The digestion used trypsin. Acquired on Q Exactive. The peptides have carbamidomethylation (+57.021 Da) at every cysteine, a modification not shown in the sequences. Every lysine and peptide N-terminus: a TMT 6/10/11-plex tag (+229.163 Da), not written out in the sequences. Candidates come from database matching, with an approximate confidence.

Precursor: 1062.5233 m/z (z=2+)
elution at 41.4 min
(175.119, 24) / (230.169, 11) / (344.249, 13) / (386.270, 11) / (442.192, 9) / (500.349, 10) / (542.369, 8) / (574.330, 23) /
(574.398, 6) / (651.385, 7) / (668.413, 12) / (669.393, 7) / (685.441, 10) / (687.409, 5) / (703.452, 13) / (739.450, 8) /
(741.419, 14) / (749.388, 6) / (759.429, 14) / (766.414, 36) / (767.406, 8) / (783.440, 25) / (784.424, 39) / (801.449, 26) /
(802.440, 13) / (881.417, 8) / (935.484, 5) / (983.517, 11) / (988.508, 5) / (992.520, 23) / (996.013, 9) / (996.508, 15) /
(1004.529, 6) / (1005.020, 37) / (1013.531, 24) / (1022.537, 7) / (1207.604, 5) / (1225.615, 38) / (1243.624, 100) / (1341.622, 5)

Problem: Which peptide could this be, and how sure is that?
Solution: RRGS(+79.97)DPASGEVEASQLR
Match confidence: probable, 95%

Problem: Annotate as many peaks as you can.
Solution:
y1 175.119
cleaved tag 230.169
b1 386.270
internal-PASGE 442.192
b2 542.369
y5 574.330
b4-H3PO4 668.413
b5-H3PO4 783.440
y7-H2O 784.424
y7 802.440
b5 881.417
y9 988.508
precursor-H3PO4^2 1013.531
y12-H2O 1225.615
y12 1243.624
y13-NH3 1341.622

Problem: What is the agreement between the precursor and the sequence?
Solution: -0.1 ppm, based on a calculated m/z of 1062.5235.